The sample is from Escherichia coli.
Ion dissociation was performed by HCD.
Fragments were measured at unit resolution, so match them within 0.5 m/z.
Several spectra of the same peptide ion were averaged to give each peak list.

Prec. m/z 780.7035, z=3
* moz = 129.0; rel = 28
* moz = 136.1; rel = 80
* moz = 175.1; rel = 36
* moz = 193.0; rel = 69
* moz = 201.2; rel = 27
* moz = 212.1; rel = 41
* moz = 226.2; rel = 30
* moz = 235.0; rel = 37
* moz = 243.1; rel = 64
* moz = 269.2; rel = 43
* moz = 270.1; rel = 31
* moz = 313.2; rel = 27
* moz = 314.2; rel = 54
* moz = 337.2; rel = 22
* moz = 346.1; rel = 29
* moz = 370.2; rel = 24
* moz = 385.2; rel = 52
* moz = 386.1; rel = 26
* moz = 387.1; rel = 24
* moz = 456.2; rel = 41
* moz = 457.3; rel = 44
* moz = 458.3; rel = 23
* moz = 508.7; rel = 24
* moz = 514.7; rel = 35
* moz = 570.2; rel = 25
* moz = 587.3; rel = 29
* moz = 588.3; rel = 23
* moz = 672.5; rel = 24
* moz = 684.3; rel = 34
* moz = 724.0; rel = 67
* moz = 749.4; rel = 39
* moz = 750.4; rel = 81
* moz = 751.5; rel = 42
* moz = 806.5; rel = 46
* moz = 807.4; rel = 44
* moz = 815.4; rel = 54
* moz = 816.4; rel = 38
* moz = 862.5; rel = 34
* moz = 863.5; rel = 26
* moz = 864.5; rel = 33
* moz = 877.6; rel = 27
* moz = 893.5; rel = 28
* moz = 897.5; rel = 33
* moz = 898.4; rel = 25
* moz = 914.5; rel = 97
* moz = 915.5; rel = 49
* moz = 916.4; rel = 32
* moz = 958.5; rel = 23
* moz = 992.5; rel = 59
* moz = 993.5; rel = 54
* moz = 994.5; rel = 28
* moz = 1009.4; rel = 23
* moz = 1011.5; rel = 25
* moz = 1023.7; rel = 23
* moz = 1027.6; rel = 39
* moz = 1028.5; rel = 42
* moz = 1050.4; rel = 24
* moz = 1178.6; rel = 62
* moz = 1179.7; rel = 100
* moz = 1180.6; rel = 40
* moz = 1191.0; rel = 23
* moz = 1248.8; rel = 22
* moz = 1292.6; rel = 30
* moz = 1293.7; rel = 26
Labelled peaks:
136.1: imm. Y
193.0: y2
226.2: b2-NH3
243.1: b2
314.2: b3
385.2: b4
456.2: b5
570.2: b6-NH3
587.3: b6
806.5: y8
815.4: b9
893.5: y9
914.5: b10
915.5: b10 13C
1027.6: b11
Rank 1: NQAAAMGGNVIYGISSPSQGMLSS
How sure: very high, 99%
Bond coverage: 11 of 23
From protein: Uncharacterized protein YjeI (yjeI, P0AF70)
Protein's organism: Escherichia coli
Residues whose order the peaks leave open: N1-Q2, G7-N9, Y12-S15, P17-L22